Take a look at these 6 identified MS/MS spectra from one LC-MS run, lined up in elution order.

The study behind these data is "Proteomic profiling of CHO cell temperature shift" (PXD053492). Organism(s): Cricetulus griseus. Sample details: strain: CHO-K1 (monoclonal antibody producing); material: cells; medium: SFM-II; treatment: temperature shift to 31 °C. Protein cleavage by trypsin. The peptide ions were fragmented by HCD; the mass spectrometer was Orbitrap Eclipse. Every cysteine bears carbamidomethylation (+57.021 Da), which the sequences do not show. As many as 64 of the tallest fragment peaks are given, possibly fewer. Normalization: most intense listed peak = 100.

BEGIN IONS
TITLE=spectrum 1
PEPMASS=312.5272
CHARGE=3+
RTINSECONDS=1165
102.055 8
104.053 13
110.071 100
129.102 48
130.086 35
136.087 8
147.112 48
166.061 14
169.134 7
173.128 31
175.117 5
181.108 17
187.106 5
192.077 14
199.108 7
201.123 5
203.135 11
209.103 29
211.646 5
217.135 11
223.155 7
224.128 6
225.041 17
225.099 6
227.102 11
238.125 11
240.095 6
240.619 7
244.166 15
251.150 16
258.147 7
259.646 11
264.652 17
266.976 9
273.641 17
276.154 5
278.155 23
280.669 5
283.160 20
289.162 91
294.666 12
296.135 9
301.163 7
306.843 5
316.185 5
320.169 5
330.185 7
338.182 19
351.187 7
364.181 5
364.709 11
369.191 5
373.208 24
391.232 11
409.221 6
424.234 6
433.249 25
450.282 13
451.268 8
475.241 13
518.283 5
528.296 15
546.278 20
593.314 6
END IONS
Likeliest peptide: KALHIPEK
Confidence: strong
Monoisotopic mass: 934.5600 Da
Bond coverage: 4 of 7
Precursor neutral mass: 934.560 Da
Order taken from the database: K1-H4
Ions assigned: 110.071: imm H | 129.102: y1-H2O | 147.112: y1 | 130.086: y1-NH3 | 433.249: b4-NH3 | 373.208: y3 | 450.282: b4 | 102.055: imm E | 258.147: y2-H2O | 187.106: y3^2+ | 276.154: y2
Likely co-fragmented peptide: AHSIHIMK (3+), giving 209.103: b2 | 296.135: b3 | 409.221: b4 | 528.296: y4 | 546.278: b5

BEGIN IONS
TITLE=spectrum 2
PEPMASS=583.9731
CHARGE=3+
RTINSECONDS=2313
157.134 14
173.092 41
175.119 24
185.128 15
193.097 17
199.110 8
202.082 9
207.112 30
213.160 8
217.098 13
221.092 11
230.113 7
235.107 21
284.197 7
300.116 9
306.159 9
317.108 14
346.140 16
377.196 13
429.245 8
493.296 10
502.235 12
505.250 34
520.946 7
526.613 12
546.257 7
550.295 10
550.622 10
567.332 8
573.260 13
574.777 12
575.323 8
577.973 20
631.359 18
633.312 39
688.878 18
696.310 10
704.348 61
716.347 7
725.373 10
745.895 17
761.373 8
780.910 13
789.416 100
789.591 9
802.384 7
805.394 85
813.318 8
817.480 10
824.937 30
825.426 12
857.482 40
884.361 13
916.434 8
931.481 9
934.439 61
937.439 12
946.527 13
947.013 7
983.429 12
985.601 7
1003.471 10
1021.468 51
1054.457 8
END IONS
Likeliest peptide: TASNDLYKPLRAEGSK
Confidence: strong
Monoisotopic mass: 1748.9057 Da
Bond coverage: 7 of 15
Precursor neutral mass: 1748.897 Da
Order taken from the database: L6-Y7, P9-K16
Ions assigned: 789.416: y14^2+ | 173.092: b2 | 857.482: y8 | 824.937: y15^2+ | 577.973: precursor-H2O^3+ | 688.878: y12^2+ | 631.359: y11^2+ | 745.895: y13^2+ | 317.108: internal SND | 780.910: y14-NH3^2+ | 526.613: y14^3+ | 550.295: y15^3+ | 493.296: y9^2+ | 429.245: y8^2+
Likely co-fragmented peptide: FSETAQQAMR (2+), giving 175.119: y1 | 235.107: b2 | 306.159: y2 | 377.196: y3 | 505.250: y4 | 633.312: y5 | 704.348: y6 | 805.394: y7 | 934.439: y8 | 1021.468: y9

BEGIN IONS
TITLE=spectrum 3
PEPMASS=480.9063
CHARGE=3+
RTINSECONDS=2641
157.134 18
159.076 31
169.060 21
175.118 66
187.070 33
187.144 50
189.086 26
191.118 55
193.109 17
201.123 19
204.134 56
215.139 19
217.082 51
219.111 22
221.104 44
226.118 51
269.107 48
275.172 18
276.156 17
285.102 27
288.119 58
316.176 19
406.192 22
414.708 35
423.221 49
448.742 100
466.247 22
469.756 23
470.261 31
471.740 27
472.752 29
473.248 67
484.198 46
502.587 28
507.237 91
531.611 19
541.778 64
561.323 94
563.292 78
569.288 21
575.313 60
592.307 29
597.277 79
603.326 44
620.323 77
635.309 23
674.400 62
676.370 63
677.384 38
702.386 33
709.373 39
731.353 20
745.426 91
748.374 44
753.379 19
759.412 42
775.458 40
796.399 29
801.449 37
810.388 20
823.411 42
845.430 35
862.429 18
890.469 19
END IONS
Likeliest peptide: EGATGSHVDGELLR
Confidence: strong
Monoisotopic mass: 1439.7005 Da
Bond coverage: 7 of 13
Precursor neutral mass: 1439.697 Da
Order taken from the database: E1-G2, G5-S6, D9-L13
Ions assigned: 175.118: y1 | 541.778: y10^2+ | 801.449: y7 | 187.070: b2 | 702.386: y6 | 159.076: a2 | 592.307: y11^2+ | 469.756: y8^2+ | 169.060: b2-H2O

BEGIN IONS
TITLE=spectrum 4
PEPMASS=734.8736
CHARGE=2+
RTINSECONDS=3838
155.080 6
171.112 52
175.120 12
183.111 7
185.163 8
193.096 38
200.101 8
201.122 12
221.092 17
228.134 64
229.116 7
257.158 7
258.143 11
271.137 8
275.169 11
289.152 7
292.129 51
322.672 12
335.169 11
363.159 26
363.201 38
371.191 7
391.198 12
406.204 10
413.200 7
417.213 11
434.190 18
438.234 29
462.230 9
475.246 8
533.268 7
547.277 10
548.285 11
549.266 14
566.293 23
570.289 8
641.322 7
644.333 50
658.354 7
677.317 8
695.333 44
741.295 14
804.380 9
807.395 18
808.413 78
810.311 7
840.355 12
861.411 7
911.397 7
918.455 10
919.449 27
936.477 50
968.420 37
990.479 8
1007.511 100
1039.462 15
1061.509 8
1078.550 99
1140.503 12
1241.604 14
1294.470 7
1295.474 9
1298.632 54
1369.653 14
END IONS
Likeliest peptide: VAGYAAQLEQYQK
Confidence: very strong
Monoisotopic mass: 1467.7358 Da
Bond coverage: 11 of 12
Precursor neutral mass: 1467.733 Da
Order taken from the database: Q12-K13
Ions assigned: 1007.511: y8 | 1078.550: y9 | 808.413: y6 | 228.134: b3 | 1298.632: y11 | 171.112: b2 | 292.129: internal QY | 936.477: y7 | 695.333: y5 | 193.096: internal GY-CO | 363.201: a4 | 438.234: y3 | 919.449: y7-NH3 | 566.293: y4 | 221.092: internal GY | 1241.604: y10 | 1369.653: y12 | 549.266: y4-NH3 | 391.198: b4 | 258.143: y2-NH3 | 275.169: y2 | 918.455: y7-H2O | 462.230: b5 | 677.317: y5-H2O | 990.479: y8-NH3 | 1061.509: y9-NH3 | 200.101: internal AQ | 271.137: internal AAQ | 371.191: internal QLE | 257.158: y2-H2O | 533.268: b6

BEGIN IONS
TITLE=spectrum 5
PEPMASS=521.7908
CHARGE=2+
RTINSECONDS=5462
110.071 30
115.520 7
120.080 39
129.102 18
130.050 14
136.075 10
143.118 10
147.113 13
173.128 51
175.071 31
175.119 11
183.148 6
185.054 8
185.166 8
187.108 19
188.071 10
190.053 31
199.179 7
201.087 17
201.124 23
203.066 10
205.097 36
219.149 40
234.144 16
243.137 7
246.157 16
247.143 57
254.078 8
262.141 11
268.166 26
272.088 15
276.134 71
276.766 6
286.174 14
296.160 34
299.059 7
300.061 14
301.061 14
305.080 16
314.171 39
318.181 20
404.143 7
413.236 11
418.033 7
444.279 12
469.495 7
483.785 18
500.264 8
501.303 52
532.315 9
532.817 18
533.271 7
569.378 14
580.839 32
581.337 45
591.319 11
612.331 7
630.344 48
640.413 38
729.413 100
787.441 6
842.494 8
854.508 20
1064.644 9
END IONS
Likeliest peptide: [Acetyl]-ASIVEGPLSK
Confidence: very strong
Monoisotopic mass: 1041.5706 Da
Bond coverage: 7 of 9
Precursor neutral mass: 1041.567 Da
Order taken from the database: A1-S2, P7-L8
Ions assigned: 729.413: y7 | 501.303: y5 | 630.344: y6 | 314.171: b3 | 296.160: b3-H2O | 268.166: internal GPL | 129.102: y1-H2O | 201.087: b2 | 234.144: y2 | 286.174: a3 | 147.113: y1 | 444.279: y4 | 413.236: b4 | 842.494: y8 | 612.331: y6-H2O

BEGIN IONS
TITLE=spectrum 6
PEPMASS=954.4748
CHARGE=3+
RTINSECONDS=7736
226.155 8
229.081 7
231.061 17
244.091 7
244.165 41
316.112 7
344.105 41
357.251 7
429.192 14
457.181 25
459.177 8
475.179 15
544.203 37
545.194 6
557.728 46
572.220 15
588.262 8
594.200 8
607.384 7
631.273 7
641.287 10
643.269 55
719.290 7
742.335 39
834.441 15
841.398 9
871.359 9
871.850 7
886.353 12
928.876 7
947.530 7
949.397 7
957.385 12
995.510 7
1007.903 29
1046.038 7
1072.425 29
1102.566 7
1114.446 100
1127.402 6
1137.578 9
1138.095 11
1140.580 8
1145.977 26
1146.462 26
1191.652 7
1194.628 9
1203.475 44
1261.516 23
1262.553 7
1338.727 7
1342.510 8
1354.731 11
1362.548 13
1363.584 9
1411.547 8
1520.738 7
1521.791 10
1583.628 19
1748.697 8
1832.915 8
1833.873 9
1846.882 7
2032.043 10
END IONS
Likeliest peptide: SGSDGAIALTGVDEAYTLEEFQHLIPK
Confidence: strong
Monoisotopic mass: 2860.4131 Da
Bond coverage: 7 of 26
Precursor neutral mass: 2860.403 Da
Order taken from the database: S1-A6, A8-V12, D13-Y16, T17-Q22, H23-L24, P26-K27
Ions assigned: 244.165: y2 | 475.179: b6 | 1354.731: y11 | 641.287: b8-H2O | 1137.578: y20^2+ | 1832.915: y15 | 588.262: b7 | 226.155: y2-H2O | 607.384: y5 | 357.251: y3